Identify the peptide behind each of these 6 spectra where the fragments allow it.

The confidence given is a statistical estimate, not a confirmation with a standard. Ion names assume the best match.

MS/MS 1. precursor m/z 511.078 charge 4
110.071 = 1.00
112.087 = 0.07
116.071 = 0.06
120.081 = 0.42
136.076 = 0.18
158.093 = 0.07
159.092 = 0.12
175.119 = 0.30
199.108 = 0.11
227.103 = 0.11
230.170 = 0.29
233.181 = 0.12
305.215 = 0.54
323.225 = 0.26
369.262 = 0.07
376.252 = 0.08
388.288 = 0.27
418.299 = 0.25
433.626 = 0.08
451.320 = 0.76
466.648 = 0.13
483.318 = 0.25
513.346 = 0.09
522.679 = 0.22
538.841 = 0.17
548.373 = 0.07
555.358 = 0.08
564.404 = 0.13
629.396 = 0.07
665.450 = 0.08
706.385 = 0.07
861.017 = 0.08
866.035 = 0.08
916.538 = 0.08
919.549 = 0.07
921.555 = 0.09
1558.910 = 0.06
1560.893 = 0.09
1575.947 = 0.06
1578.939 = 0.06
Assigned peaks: 451.320 (y1), 564.404 (y2), 538.841 (y6²⁺), 418.299 (b1), 483.318 (b3²⁺), 112.087 (imm. R-NH3), 305.215 (whole tag)
Possible sequences:
1. [TMTpro]-LK[TMTpro]DLRDQLK[TMTpro]: 99%
Precursor neutral mass: 2040.283 Da

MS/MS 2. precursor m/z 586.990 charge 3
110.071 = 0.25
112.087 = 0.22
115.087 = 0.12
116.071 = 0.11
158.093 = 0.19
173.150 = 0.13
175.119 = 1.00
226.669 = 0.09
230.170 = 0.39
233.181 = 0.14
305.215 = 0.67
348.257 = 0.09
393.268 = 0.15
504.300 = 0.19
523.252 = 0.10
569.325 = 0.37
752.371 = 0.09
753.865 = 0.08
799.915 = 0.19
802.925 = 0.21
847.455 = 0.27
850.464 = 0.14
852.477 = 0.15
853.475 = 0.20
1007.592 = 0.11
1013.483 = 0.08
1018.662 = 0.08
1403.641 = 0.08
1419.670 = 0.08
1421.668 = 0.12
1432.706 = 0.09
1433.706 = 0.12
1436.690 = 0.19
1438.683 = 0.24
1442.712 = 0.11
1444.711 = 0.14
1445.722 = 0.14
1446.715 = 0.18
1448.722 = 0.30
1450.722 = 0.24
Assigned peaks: 175.119 (y1), 1007.592 (y6), 504.300 (y6²⁺), 752.371 (b5), 158.093 (y1-NH3), 112.087 (imm. R-NH3), 305.215 (whole tag)
Possible sequences:
1. [TMTpro]-SSTGDGTQNK[TMTpro]R: 60%
Precursor neutral mass: 1757.948 Da

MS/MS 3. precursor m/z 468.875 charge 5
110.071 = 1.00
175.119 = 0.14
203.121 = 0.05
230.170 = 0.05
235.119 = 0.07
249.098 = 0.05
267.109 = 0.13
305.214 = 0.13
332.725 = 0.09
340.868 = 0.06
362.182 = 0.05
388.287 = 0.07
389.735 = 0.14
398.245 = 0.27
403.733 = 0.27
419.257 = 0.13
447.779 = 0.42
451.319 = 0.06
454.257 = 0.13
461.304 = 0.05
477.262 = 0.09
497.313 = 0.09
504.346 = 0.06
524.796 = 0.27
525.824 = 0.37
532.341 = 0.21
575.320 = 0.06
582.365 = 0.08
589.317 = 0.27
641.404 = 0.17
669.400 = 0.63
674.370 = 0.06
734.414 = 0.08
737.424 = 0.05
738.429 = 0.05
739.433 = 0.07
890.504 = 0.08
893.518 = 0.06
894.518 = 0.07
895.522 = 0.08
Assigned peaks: 175.119 (y1), 332.725 (y3²⁺), 398.245 (y4²⁺), 447.779 (y5²⁺), 497.313 (y6²⁺), 525.824 (y7²⁺), 582.365 (y8²⁺), 419.257 (b1), 532.341 (b2), 669.400 (b3), 403.733 (b4²⁺), 524.796 (b6²⁺), 589.317 (b7²⁺), 674.370 (b9²⁺), 389.735 (y4-NH3²⁺), 504.346 (a2), 641.404 (a3), 249.098 (internal-HE-H2O), 267.109 (internal-HE), 110.071 (imm. H), 305.214 (whole tag)
Possible sequences:
1. [TMTpro]-NLHHELELGVVMGK[TMTpro]R: 99%
Precursor neutral mass: 2339.339 Da

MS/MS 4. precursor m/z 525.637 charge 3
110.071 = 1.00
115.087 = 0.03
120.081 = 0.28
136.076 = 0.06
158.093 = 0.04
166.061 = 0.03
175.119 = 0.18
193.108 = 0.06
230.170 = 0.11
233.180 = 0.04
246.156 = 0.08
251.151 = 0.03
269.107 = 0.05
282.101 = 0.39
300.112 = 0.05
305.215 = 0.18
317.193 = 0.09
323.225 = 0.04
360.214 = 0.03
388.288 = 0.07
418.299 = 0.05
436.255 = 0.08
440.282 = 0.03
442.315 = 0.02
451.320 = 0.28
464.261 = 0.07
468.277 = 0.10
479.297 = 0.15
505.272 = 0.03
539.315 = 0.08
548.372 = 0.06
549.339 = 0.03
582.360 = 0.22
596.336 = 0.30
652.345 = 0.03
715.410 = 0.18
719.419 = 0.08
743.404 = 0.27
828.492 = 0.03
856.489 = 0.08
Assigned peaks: 451.320 (y1), 582.360 (y2), 719.419 (y3), 360.214 (y3²⁺), 468.277 (b1), 539.315 (b2), 596.336 (b3), 743.404 (b4), 856.489 (b5), 440.282 (a1), 715.410 (a4), 828.492 (a5), 251.151 (internal-IH), 269.107 (internal-HM), 110.071 (imm. H), 120.081 (imm. F), 136.076 (imm. Y), 305.215 (whole tag)
Possible sequences:
1. [TMTpro]-YAGFIHMK[TMTpro]: 99%
Precursor neutral mass: 1573.889 Da

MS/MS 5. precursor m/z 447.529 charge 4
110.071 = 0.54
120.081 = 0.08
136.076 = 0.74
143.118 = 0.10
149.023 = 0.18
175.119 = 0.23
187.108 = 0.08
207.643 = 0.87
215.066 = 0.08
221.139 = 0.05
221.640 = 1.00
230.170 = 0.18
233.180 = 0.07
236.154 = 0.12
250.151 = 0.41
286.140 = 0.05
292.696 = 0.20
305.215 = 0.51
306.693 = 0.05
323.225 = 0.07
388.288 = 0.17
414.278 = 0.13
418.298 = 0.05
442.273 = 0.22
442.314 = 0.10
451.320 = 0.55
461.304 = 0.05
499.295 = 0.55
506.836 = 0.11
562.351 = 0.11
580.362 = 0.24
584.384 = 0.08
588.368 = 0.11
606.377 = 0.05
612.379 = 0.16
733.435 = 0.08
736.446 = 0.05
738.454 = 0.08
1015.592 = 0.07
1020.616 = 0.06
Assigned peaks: 451.320 (y1), 442.314 (y2²⁺), 506.836 (y3²⁺), 588.368 (y4²⁺), 442.273 (b1), 221.640 (b1²⁺), 499.295 (b2), 250.151 (b2²⁺), 612.379 (b3), 306.693 (b3²⁺), 414.278 (a1), 584.384 (a3), 562.351 (internal-EK[TMTpro]), 110.071 (imm. H), 136.076 (imm. Y), 305.215 (whole tag)
Possible sequences:
1. [TMTpro]-HGLYEK[TMTpro]K[TMTpro]: 99%
Precursor neutral mass: 1786.087 Da

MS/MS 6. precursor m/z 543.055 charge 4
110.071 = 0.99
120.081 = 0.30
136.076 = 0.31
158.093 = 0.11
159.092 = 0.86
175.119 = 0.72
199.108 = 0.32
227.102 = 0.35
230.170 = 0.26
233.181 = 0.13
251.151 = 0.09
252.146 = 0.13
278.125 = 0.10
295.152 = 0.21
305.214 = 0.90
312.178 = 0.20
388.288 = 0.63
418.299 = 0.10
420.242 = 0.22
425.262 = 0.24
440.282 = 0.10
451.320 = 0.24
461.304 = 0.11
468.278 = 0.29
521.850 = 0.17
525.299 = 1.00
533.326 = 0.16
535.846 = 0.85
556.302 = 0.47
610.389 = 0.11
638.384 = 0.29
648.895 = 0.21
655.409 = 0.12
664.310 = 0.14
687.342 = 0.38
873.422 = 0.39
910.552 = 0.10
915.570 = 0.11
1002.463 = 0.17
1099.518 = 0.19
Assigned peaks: 175.119 (y1), 312.178 (y2), 425.262 (y3), 556.302 (y4), 687.342 (y5), 873.422 (y6), 1002.463 (y7), 1099.518 (y8), 468.278 (b1), 525.299 (b2), 638.384 (b3), 535.846 (b4²⁺), 648.895 (b6²⁺), 158.093 (y1-NH3), 295.152 (y2-NH3), 440.282 (a1), 610.389 (a3), 199.108 (internal-PE-CO), 227.102 (internal-PE), 251.151 (internal-IH), 110.071 (imm. H), 136.076 (imm. Y), 159.092 (imm. W), 305.214 (whole tag)
Possible sequences:
1. [TMTpro]-YGIK[TMTpro]PEWMMIHR: 99%
Precursor neutral mass: 2168.191 Da

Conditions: Source organism: Homo sapiens. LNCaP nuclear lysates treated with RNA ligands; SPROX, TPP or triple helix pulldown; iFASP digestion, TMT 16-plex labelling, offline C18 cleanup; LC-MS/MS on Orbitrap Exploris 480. Proteins were digested with trypsin. MS2 spectra: HCD, acquired on Orbitrap Exploris 480.